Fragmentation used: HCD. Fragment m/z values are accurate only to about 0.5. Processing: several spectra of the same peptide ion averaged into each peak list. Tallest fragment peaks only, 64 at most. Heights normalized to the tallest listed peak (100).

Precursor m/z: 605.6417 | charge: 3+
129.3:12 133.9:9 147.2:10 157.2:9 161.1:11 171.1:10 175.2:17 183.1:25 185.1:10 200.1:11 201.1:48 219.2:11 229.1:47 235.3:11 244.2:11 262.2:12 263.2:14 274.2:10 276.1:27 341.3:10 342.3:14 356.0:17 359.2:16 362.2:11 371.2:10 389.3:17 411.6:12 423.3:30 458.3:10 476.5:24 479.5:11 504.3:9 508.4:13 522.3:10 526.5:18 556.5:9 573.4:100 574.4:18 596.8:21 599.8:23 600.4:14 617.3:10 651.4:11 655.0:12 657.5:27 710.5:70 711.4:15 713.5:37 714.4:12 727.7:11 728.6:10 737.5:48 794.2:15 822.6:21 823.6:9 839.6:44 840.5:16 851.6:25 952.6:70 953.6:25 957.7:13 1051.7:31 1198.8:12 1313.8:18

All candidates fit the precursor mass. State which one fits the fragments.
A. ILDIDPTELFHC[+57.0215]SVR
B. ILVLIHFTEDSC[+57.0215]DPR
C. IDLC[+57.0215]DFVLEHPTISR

C
Looking at matched b and y ions, we get 7 for A, 4 for B and 20 for C.

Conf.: near certain, 99%
Peak annotations:
y1-H2O 157.2
y1 175.2
a2 201.1
b2 229.1
y2-H2O 244.2
y2 262.2
b3 342.3
y6^2 356.0
b7-H2O^2 423.3
y9^2 526.5
y5 573.4
y5 iso1 574.4
b5 617.3
y11^2 657.5
y6 710.5
y6 iso1 711.4
y12^2 737.5
y13^2 794.2
y7 839.6
y7 iso1 840.5
y14^2 851.6
y8 952.6
y8 iso1 953.6
y9 1051.7
y10 1198.8
y11 1313.8